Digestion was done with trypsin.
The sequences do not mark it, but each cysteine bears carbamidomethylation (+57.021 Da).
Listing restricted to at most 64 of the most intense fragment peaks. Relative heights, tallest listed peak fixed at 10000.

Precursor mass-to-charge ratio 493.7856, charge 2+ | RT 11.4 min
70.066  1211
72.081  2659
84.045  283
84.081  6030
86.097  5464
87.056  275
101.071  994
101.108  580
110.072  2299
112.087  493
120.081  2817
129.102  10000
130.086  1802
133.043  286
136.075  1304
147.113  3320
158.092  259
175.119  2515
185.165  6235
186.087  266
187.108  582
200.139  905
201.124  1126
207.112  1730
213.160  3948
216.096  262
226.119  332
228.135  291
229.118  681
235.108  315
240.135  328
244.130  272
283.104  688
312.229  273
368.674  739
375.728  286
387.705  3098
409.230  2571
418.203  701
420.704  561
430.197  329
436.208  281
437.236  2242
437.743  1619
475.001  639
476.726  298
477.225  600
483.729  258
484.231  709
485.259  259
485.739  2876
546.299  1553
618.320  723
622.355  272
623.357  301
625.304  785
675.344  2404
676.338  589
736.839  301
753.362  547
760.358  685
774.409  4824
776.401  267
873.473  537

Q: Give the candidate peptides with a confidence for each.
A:
#1 IVVEKNER	high

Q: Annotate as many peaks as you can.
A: 72.081 imm. V | 84.045 imm. E-H2O | 84.081 imm. K-NH3 | 86.097 imm. L/I | 87.056 imm. N | 101.108 imm. K | 112.087 imm. R-NH3 | 158.092 y1-NH3 | 175.119 y1 | 185.165 a2 | 213.160 b2 | 312.229 b3 | 387.705 y6^2 | 418.203 y3 | 437.236 y7^2 | 546.299 y4 | 675.344 y5 | 774.409 y6 | 873.473 y7

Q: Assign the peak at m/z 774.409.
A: Peak at m/z 774.409, assigned y6: the last 6 residues (VEKNER), charge 1+.